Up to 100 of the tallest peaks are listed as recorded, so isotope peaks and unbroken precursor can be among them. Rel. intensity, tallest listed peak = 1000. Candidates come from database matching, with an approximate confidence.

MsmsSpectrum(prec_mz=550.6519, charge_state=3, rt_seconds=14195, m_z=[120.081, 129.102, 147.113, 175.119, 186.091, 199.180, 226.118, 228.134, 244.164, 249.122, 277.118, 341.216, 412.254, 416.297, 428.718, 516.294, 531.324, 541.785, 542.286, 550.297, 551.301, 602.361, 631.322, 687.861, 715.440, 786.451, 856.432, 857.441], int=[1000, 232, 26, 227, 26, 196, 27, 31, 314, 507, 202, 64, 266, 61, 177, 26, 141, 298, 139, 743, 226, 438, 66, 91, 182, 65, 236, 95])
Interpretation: ILNLLNIPQDMLPR, probability 90%
Modifications: none
Chemical formula: C74H128N20O20S
Calculated mass: 1648.9334 Da
Mass error: +0.3 ppm
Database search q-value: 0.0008
From protein: Flavin prenyltransferase UbiX (ubiX, Q88QE6)
Protein's organism: Pseudomonas putida
Measured neutral mass: 1648.934 Da
Stretches of unproven order: I1-N3, L4-I7, P8-Q9, M11-P13
Ion assignments: y1 at 175.119; a2 at 199.180; b3 at 341.216; y7^2+ at 428.718; y4 at 516.294; y5 at 631.322; y7 at 856.432; y7 isotope at 857.441

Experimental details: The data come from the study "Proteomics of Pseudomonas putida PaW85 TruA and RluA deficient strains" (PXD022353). Taxonomy: Pseudomonas putida KT2440. Sample conditions: strain: PaW85 (KT2440 isogenic); material: whole cells; genotype: wild type; medium: M9 glucose + casamino acids; time: mid-log phase. enzyme=trypsin. MS/MS acquired on LTQ Orbitrap XL.